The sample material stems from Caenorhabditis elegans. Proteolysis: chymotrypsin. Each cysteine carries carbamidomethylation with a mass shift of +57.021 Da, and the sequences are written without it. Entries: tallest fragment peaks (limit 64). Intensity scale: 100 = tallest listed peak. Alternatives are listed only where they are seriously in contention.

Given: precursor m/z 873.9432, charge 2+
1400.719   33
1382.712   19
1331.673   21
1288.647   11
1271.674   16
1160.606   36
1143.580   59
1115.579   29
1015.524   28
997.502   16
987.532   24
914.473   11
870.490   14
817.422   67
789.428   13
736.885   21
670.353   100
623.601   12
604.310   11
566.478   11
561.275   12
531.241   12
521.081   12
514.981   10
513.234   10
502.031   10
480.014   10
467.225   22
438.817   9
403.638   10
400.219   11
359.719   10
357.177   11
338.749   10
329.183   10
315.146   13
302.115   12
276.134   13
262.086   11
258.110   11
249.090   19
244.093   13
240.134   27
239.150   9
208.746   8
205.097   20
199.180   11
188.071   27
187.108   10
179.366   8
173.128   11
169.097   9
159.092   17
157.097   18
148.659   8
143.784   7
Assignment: LLDRGDFPTQKEAAW
Reliability: 99%
Mods: none; Formula: C79H119N21O24; Theoretical neutral mass: 1745.8737 Da; Precursor mass error: -1.1 ppm; Bond coverage: 9 of 14; Observed mass: 1745.872 Da; Termini: one end was not made by the enzyme
Fragment annotation:
1400.719   33 <b_12+>
1382.712   19 <b_12-H2O+>
1331.673   21 <unassigned>
1288.647   11 <unassigned>
1271.674   16 <b_11+>
1160.606   36 <unassigned>
1143.580   59 <b_10+>
1115.579   29 <a_10+>
1015.524   28 <b_9+>
997.502   16 <b_9-H2O+>
987.532   24 <a_9+>
914.473   11 <b_8+>
870.490   14 <unassigned>
817.422   67 <b_7+>
789.428   13 <a_7+>
736.885   21 <unassigned>
670.353   100 <b_6+>
623.601   12 <unassigned>
604.310   11 <y_5+>
566.478   11 <unassigned>
561.275   12 <unassigned>
531.241   12 <unassigned>
521.081   12 <unassigned>
514.981   10 <unassigned>
513.234   10 <unassigned>
502.031   10 <unassigned>
480.014   10 <unassigned>
467.225   22 <unassigned>
438.817   9 <unassigned>
403.638   10 <unassigned>
400.219   11 <int(KEAA)>
359.719   10 <unassigned>
357.177   11 <unassigned>
338.749   10 <unassigned>
329.183   10 <int(KEA)>
315.146   13 <unassigned>
302.115   12 <unassigned>
276.134   13 <y_2+>
262.086   11 <unassigned>
258.110   11 <unassigned>
249.090   19 <unassigned>
244.093   13 <unassigned>
240.134   27 <unassigned>
239.150   9 <unassigned>
208.746   8 <unassigned>
205.097   20 <y_1+>
199.180   11 <a_2+>
188.071   27 <unassigned>
187.108   10 <unassigned>
179.366   8 <unassigned>
173.128   11 <unassigned>
169.097   9 <unassigned>
159.092   17 <imm(W)>
157.097   18 <unassigned>
148.659   8 <unassigned>
143.784   7 <unassigned>